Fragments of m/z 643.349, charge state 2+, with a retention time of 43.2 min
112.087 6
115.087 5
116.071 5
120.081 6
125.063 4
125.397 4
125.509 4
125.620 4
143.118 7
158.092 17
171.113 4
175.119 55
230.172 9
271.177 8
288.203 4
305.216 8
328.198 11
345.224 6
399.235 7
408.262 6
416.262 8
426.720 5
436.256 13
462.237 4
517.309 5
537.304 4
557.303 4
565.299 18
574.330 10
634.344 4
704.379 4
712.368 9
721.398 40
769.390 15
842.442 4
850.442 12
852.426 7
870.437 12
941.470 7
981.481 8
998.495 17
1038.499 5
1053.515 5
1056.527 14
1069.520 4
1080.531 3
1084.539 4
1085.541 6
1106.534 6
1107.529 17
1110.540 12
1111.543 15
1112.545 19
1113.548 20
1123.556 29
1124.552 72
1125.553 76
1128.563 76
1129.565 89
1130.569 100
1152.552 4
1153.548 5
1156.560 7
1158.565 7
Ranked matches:
1. (+304.21)-MEFGTAGLR 99%
Formula: C50[13C]7H93N13[15N]2O16S; Theoretical neutral mass: 1284.6821 Da; Intensity explained: 33%; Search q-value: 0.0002; From protein: Phosphopentomutase (PGM2, Q96G03); Stretches of unproven order: none
What each peak is: immonium R-NH3 = 112.087; immonium F = 120.081; y_1-NH3 = 158.092; y_1 = 175.119; y_2-NH3 = 271.177; y_2 = 288.203; intact tag = 305.216; y_3-NH3 = 328.198; y_3 = 345.224; y_4-NH3 = 399.235; a_1 = 408.262; y_4 = 416.262; b_1 = 436.256; y_5 = 517.309; a_2 = 537.304; y_6-NH3 = 557.303; b_2 = 565.299; y_6 = 574.330; p-H2O^2 = 634.344; y_7-NH3 = 704.379; b_3 = 712.368; y_7 = 721.398; b_4 = 769.390; a_5 = 842.442; y_8 = 850.442; b_5-H2O = 852.426; b_5 = 870.437; b_6 = 941.470; b_7 = 998.495

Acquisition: The biological source of the sample is Homo sapiens. Sample conditions: material: cells. Digestion: trypsin. Note that fragmentation was by HCD.